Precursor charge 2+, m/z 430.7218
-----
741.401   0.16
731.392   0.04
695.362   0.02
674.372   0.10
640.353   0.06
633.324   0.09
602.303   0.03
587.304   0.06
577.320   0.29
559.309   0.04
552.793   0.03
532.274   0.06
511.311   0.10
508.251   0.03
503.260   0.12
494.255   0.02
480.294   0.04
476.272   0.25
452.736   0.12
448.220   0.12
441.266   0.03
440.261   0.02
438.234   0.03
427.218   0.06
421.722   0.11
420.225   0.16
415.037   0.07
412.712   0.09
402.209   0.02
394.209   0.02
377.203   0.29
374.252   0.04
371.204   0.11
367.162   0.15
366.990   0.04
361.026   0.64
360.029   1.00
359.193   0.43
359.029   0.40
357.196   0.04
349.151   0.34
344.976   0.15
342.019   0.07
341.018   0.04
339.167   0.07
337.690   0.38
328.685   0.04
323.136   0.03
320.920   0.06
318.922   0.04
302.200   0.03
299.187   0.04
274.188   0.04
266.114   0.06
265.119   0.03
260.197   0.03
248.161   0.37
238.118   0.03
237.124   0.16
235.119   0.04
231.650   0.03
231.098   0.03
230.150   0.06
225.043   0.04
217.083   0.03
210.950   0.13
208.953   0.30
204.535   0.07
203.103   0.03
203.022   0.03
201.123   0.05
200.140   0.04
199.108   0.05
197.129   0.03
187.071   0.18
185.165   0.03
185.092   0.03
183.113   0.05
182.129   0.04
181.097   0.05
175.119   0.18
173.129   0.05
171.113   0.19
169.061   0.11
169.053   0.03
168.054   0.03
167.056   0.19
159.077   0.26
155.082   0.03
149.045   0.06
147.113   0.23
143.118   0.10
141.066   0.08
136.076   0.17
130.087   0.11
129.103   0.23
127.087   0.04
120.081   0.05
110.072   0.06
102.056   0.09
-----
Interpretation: EGPTVETK
ID confidence: very strong
Mods: none
Elemental formula: C36H61N9O15
Theoretical neutral mass: 859.4287 Da
Mass error: +0.4 ppm
Share of listed intensity explained: 34%
Protein's organism: Homo sapiens
Order not fixed by the main ion series: none
Labelled peaks:
147.113: y1
248.161: y2
377.203: y3
476.272: y4
577.320: y5
674.372: y6
337.690: y6^2+
731.392: y7
187.071: b2
129.103: y1-18
130.087: y1-17
230.150: y2-18
359.193: y3-18
559.309: y5-18
328.685: y6-18^2+
357.196: y7-18^2+
169.061: b2-18
266.114: b3-18
367.162: b4-18
102.056: a1
159.077: a2
427.218: int. PTVE

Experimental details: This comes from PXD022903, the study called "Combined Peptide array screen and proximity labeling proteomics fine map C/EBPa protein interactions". Origin (species): Homo sapiens. Sample conditions: strain: NB4; material: cells; extract: neutravidin pulldown of biotinylated proteins; method: BioID, label-free DDA, Q Exactive HF-X. Protease: trypsin. Fragmented using HCD.